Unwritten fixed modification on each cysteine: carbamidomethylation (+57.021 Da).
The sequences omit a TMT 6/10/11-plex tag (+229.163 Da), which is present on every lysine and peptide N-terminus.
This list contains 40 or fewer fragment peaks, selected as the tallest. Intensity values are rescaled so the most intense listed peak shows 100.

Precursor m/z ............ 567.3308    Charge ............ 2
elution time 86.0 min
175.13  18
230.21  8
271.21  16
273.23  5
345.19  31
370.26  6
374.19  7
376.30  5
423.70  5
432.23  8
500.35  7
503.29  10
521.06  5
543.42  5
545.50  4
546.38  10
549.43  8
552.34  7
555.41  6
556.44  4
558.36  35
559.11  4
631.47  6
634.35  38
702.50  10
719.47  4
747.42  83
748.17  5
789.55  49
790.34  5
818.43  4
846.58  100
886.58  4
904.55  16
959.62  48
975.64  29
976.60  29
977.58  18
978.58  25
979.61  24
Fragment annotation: y1 (175.13); y4 (500.35); y5 (631.47); y6 (702.50); y7 (789.55); b1 (345.19); b2 (432.23); b3 (503.29); b4 (634.35); b5 (747.42); b6 (846.58); b7 (959.62); y2-NH3 (271.21); y3-NH3 (370.26); a5 (719.47); a6 (818.43); precursor-H2O++ (558.36)
Top hit: DSAMLVLR
P(correct): 99%
Not ruled out: -
Molecular formula: C46[13C]4H89N12[15N]O14S
Monoisotopic mass: 1132.6477 Da
Error: -0.6 ppm
Intensity explained: 67%
Cleavages seen: 7 of 7
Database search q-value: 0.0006
Protein: Nucleoporin NUP188 (NUP188, Q5SRE5)
Protein positions: 997-1004
Taxon: Homo sapiens
Order not fixed by the main ion series: none

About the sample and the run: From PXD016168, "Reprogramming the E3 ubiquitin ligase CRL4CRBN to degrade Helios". The sample under study is from Homo sapiens. The study develops small-molecule molecular glues that reprogram the CRL4-CRBN E3 ligase to degrade the Treg transcription factor Helios. Global proteomics in Jurkat cells treated with DMSO (triplicate) or 1 µM of compound ALV1 or ALV2 for 4 hours assesses degradation selectivity, with all conditions multiplexed in one TMT 11-plex pool analysed as 24 fractions. Experimental condition: run type: fraction series; strain: Jurkat; material: cells; health: T-cell acute lymphoblastic leukemia cell line; time: 4 hours; tmt channels: vehicle (DMSO) x3, ALV1 1 µM, ALV2 1 µM; fraction: 13. The protease used was trypsin. Measured on Orbitrap Fusion Lumos (CID). Fragment masses are of low resolution, good to about 0.5 m/z.